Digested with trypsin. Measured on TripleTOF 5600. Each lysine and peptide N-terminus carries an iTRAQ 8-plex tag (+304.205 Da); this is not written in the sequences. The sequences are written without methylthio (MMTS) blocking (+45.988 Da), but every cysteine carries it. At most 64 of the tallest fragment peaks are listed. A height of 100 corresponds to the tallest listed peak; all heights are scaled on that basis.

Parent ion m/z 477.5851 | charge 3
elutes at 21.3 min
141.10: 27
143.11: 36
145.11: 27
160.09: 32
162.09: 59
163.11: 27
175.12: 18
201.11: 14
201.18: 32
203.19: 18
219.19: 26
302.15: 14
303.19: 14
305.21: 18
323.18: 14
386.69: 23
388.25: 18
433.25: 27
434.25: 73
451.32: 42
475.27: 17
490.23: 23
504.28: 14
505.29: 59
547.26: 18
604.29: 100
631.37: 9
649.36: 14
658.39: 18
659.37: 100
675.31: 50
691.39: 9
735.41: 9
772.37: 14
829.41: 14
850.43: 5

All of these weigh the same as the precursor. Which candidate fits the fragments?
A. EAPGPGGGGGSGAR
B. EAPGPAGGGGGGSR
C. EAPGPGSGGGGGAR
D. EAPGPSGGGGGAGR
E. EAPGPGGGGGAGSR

The peptide is EAPGPAGGGGGGSR (B).

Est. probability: 0.90
Annotated peaks:
- 160.09: y3²⁺
- 175.12: y1
- 302.15: y3-NH3
- 305.21: intact tag
- 386.69: y10²⁺
- 434.25: b1
- 490.23: y6
- 505.29: b2
- 547.26: y7
- 631.37: a4
- 659.37: b4
- 675.31: y9
- 772.37: y10
- 829.41: y11